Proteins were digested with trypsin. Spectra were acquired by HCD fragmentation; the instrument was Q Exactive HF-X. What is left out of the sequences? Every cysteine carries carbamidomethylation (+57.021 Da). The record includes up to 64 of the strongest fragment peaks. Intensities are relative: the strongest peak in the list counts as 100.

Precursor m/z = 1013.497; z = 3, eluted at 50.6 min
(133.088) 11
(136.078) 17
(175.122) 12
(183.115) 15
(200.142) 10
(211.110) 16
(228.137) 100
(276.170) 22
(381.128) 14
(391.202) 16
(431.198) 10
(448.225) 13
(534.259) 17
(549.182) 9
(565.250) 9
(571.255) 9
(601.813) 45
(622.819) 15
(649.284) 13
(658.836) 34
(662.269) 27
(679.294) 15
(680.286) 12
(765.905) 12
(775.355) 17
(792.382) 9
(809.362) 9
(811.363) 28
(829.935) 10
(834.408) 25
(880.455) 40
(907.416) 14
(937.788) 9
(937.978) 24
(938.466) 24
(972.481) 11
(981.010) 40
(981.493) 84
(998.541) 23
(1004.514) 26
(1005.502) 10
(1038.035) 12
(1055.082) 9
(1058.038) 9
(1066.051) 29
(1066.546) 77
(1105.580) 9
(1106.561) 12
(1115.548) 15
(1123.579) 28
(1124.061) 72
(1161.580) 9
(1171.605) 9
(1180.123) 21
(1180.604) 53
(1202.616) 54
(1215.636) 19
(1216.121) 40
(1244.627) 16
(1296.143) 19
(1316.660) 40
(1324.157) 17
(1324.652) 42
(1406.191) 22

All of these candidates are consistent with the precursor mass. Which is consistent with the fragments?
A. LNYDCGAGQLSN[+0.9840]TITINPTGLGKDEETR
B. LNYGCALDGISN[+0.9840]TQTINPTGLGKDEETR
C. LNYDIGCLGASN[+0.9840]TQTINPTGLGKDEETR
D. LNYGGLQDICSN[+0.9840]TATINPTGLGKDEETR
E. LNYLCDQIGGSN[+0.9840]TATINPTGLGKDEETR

The answer is B.

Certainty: very strong, 98%
What each peak is:
b2: 228.137
y18²⁺: 981.493
y20²⁺: 1066.546
y21²⁺: 1124.061
y11: 1202.616
y22²⁺: 1180.604
y11²⁺: 601.813
y25²⁺: 1324.652
y16²⁺: 880.455
y23²⁺: 1216.121
y12: 1316.660
y12²⁺: 658.836
b6-NH3: 662.269
y9: 1004.514
y7: 834.408
y17²⁺: 937.978
y2: 276.170
y26²⁺: 1406.191
y24²⁺: 1296.143
y4: 534.259
b7-NH3: 775.355
imm(Y): 136.078
b2-NH3: 211.110
b3: 391.202
y21-NH3²⁺: 1115.548
b6: 679.294
int YGC: 381.128
b8: 907.416
y5: 649.284
b4: 448.225
y14²⁺: 765.905
y1: 175.122
y19²⁺: 1038.035
y18-H2O²⁺: 972.481
a2: 200.142
b4-NH3: 431.198
y15²⁺: 829.935
y26³⁺: 937.788
y10: 1105.580
b7: 792.382
y22-H2O²⁺: 1171.605
y20-NH3²⁺: 1058.038